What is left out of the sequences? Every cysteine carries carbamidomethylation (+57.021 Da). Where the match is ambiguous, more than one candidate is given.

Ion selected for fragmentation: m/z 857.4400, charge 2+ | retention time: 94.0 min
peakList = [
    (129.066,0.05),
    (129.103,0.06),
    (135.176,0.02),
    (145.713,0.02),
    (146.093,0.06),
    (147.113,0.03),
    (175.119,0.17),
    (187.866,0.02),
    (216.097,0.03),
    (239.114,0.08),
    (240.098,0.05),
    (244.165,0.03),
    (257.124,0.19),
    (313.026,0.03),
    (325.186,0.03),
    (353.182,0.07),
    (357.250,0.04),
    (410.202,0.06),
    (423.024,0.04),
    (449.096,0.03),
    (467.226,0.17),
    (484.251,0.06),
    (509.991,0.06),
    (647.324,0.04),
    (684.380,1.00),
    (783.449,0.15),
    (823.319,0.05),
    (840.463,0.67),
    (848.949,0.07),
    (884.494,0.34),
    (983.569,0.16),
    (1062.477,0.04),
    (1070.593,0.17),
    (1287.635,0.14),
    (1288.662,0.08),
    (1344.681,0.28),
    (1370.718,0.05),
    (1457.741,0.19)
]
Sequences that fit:
1. QQIGGCSVTVPANVQR, 99%
Theoretical neutral mass: 1712.8628 Da
Precursor mass error: +1.5 ppm
Explained intensity: 68%
Bond coverage: 10 of 15
Protein match: Aminoacyl tRNA synthase complex-interacting multifunctional protein 2 (AIMP2, Q13155)
Protein positions: 286-301
Neutral mass: 1712.865 Da
Residues the ladder does not order: P11-Q15
Peak labels:
175.119	y1
684.380	y6
783.449	y7
884.494	y8
983.569	y9
1070.593	y10
1287.635	y12
1344.681	y13
1457.741	y14
257.124	b2
484.251	b5
239.114	b2-H2O
240.098	b2-NH3
353.182	b3-NH3
410.202	b4-NH3
467.226	b5-NH3

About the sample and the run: The analysed material came from Homo sapiens. Experimental condition: strain: HEK293T; material: cells; method: Q Exactive, data-dependent MS/MS. Fragmented by HCD.